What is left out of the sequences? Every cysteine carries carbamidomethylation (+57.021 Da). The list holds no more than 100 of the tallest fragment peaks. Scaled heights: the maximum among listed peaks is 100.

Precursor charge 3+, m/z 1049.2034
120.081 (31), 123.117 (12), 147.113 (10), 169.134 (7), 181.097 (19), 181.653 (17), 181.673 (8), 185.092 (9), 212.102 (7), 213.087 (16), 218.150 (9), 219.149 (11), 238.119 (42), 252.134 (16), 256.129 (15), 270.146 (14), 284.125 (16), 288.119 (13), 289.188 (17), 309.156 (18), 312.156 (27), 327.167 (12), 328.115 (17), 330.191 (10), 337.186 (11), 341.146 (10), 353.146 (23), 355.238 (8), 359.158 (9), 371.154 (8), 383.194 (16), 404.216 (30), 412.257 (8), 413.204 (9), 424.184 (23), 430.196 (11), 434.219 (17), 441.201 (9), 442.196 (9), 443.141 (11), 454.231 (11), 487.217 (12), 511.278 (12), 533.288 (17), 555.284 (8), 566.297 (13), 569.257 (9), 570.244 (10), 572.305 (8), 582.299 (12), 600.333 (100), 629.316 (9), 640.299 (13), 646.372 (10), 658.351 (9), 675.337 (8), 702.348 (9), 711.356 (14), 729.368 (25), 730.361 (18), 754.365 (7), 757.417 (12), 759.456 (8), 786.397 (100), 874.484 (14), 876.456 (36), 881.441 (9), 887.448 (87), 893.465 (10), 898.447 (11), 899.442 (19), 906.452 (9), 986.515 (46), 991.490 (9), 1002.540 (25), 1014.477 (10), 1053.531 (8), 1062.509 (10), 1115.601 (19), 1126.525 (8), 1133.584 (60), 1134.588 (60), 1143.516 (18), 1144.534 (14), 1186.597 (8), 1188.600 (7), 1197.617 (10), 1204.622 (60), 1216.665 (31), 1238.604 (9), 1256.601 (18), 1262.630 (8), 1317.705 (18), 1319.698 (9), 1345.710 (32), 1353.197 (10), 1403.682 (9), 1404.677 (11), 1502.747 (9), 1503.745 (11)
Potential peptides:
1. AASEAGIEGLDELFVGPTAIAFVTGEPVDAAK (secure, 99%)
Molecular formula: C141H221N33O48
Theoretical neutral mass: 3144.5867 Da
Intensity explained: 59%
Protein: Large ribosomal subunit protein uL10 (rplJ, P9WHE7)
Protein positions: 60-91
Order not fixed by the main ion series: A1-E4, I7-L10, G16-A19, P27-V28
Ions assigned:
- 120.081: imm(F)
- 147.113: y1
- 212.102: b3-H2O
- 218.150: y2
- 238.119: GPT-H2O internal
- 252.134: PTA-H2O internal
- 256.129: GPT internal
- 270.146: PTA internal
- 284.125: GEP internal
- 288.119: ASE internal
- 289.188: y3
- 312.156: PVD internal
- 327.167: GPTA internal
- 341.146: b4-H2O
- 359.158: b4
- 383.194: GEPV internal
- 404.216: y4
- 430.196: b5
- 441.201: EPVD internal
- 454.231: PVDAA internal
- 487.217: b6
- 582.299: b7-H2O
- 600.333: y6
- 711.356: y7-H2O
- 729.368: y7
- 786.397: y8
- 881.441: b10-H2O
- 887.448: y9
- 899.442: b10
- 986.515: y10
- 1014.477: b11
- 1133.584: y11
- 1134.588: y11 M+1
- 1143.516: b12
- 1186.597: y12-H2O
- 1204.622: y12
- 1238.604: b13-H2O
- 1256.601: b13
- 1317.705: y13
- 1403.682: b14
- 1404.677: b14 M+1
- 1502.747: b15
- 1503.745: b15 M+1

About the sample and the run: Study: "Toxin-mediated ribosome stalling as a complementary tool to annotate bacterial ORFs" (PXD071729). Taxon: Mycobacterium tuberculosis H37Rv. The sample was digested using trypsin. Analysis was carried out on Orbitrap Eclipse.